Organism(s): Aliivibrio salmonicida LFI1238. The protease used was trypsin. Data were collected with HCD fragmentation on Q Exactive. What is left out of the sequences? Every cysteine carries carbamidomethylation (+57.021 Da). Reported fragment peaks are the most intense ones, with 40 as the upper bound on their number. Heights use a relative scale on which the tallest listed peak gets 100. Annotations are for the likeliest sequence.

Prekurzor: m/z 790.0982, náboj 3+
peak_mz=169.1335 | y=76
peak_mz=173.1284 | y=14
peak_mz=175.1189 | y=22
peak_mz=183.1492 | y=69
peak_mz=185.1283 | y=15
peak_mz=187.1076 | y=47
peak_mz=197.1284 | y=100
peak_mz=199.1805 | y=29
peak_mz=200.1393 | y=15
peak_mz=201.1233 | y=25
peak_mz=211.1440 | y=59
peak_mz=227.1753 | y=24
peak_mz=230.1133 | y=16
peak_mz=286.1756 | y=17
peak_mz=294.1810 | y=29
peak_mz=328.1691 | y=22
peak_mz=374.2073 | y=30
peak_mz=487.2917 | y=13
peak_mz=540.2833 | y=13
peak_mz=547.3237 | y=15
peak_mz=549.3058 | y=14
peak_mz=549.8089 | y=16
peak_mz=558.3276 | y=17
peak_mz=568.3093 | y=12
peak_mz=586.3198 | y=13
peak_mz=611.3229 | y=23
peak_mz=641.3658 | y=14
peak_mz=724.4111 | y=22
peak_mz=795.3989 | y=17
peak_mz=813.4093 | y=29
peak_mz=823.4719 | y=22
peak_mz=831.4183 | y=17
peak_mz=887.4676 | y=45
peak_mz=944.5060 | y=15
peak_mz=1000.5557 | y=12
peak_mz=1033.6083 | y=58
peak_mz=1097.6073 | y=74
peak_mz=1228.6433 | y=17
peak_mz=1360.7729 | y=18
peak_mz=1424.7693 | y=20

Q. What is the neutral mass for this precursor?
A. It comes to 2367.273 Da, via (m/z − 1.00728) × 3.

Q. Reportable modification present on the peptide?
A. Yes, it carries oxidation on M19.

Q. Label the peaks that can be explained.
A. [(173.13, "VT-CO internal"), (183.15, "IP-CO internal"), (185.13, "AI internal"), (187.11, "b2"), (197.13, "y3²⁺"), (201.12, "VT internal"), (211.14, "IP internal"), (230.11, "TQ internal"), (286.18, "b3"), (294.18, "y2"), (328.17, "PVM internal"), (374.21, "PLY internal"), (487.29, "PLYI internal"), (540.28, "y4"), (547.32, "y5-CH4SO"), (549.31, "y9²⁺"), (549.81, "y9²⁺ 13C"), (558.33, "a6"), (568.31, "b6-H2O"), (586.32, "b6"), (611.32, "y5"), (724.41, "y6"), (813.41, "b9-H2O"), (823.47, "y7-CH4SO"), (831.42, "b9"), (887.47, "y7"), (944.51, "b10"), (1000.56, "y8"), (1033.61, "y9-CH4SO"), (1097.61, "y9"), (1228.64, "y10"), (1360.77, "y12-CH4SO"), (1424.77, "y12")]

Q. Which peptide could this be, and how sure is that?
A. SVVTQASSAIPVMPLYIAM(+15.99)VFK
Est. probability: 90%

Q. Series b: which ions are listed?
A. b2, b3, b6, b9 and b10.

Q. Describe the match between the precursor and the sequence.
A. Calculated m/z: 790.0933; error: +6.1 ppm.

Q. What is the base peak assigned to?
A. m/z 197.1284 = y3²⁺; the last 3 residues (VFK), charge 2+.

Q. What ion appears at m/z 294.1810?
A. m/z 294.1810 corresponds to y2, i.e. the last 2 residues (FK), charge 1+.